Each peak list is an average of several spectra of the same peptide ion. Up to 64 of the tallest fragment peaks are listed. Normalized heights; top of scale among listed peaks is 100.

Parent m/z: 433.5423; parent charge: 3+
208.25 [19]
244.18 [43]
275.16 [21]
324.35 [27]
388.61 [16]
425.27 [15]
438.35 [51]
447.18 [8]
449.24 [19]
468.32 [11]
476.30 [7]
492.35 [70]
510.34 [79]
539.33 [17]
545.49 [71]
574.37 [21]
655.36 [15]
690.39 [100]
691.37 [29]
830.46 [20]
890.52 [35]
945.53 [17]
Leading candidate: AHAETVHEYNK
Match probability: 99%
Chemical formula: C56H83N17O19 | Calculated mass: 1297.6051 Da | Matched intensity: 57% | Cleavages seen: 4 of 10 | Order not fixed by the main ion series: A1-H2, A3-E4, T5-V6, H7-E8, Y9-K11
Matched peaks: 244.18 = y(2)-NH3 | 438.35 = b(8)(2+) | 510.34 = y(8)(2+) or b(5) | 545.49 = y(9)(2+) | 690.39 = y(5) | 691.37 = y(5) 13C | 890.52 = y(7)

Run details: Sample species: Zea mays. Which fragmentation method? HCD. Expect fragment mass errors of up to 0.5 m/z.